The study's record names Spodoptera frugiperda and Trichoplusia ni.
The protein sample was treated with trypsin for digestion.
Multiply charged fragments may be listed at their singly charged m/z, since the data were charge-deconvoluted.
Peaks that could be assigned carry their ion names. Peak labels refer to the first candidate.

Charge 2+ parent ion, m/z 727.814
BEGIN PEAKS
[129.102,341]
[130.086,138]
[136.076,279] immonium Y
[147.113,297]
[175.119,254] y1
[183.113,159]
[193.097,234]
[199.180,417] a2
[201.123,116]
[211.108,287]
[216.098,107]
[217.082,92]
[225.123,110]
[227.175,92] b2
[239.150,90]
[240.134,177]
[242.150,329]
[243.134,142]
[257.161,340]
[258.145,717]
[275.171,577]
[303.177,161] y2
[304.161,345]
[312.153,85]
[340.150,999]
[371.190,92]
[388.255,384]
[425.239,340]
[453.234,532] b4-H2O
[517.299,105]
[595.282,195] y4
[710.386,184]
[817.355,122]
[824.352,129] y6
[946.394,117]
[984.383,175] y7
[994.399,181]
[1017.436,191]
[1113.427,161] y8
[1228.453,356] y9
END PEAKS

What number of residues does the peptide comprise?
Peptide length = 11 residues.

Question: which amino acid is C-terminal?
It is arginine (R).

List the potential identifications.
LLDEC(cam)NDYEQR
P(correct): 99%
Alternative assignments: -